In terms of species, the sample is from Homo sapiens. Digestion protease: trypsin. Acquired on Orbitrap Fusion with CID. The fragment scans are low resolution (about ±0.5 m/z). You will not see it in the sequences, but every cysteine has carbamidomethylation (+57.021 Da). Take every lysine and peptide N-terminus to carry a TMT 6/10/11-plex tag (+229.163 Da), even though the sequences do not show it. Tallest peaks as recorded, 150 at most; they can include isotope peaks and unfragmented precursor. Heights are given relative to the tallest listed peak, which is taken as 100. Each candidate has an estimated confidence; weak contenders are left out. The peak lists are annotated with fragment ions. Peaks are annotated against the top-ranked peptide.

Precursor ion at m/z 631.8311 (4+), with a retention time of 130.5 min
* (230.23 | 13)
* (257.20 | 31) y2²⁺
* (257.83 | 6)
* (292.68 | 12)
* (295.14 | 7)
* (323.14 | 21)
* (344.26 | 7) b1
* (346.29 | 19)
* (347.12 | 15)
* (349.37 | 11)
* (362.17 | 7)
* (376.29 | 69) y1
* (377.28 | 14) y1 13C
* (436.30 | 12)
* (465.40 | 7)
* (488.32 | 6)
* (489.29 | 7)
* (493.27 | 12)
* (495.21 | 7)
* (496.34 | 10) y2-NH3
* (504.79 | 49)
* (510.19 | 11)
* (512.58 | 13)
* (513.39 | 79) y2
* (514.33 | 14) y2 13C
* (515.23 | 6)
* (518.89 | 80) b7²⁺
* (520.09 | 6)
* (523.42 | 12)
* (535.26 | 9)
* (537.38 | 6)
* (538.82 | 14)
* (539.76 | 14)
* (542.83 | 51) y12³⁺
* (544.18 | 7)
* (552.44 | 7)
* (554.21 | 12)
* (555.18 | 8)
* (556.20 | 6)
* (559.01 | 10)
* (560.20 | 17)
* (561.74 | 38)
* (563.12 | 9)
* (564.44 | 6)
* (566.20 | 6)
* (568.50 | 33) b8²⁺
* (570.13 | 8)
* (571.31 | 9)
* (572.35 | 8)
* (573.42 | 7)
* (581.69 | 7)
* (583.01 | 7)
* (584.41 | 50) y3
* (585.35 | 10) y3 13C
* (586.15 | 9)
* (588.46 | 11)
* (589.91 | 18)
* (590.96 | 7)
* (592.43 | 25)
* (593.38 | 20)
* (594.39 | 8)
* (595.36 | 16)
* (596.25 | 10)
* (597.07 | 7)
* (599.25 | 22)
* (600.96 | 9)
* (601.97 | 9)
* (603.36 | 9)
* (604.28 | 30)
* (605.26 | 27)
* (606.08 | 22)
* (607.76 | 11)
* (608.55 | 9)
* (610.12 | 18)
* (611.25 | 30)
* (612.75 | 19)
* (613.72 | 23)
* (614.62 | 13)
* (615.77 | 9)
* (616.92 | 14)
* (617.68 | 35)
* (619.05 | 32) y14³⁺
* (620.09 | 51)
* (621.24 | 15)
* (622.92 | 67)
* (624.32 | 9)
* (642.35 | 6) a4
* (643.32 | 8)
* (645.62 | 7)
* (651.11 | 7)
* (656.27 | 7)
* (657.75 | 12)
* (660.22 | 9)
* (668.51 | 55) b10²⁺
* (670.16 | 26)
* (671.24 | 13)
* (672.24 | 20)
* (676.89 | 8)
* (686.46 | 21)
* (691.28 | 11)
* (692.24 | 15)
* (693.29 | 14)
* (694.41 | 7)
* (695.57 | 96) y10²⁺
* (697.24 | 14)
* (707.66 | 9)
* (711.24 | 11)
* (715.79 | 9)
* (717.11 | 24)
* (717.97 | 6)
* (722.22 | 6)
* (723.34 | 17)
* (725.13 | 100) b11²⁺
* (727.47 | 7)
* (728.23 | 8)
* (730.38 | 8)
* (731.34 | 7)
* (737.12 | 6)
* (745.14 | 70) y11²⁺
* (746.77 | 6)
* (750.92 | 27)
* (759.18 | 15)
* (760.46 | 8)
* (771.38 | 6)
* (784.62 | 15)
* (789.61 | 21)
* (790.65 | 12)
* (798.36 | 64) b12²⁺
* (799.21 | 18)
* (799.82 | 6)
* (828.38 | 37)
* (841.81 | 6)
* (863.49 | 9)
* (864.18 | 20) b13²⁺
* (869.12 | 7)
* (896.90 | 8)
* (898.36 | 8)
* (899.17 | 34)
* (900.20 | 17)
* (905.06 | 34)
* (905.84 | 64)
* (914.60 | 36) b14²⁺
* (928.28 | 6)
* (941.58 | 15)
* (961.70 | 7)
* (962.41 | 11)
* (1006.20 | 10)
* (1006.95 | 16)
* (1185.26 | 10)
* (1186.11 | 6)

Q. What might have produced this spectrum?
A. NPNDNDHVEAIFMTLAHK 0.99

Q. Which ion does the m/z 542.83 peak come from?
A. It is y12³⁺ at m/z 542.83: the last 12 residues (HVEAIFMTLAHK), charge 3+.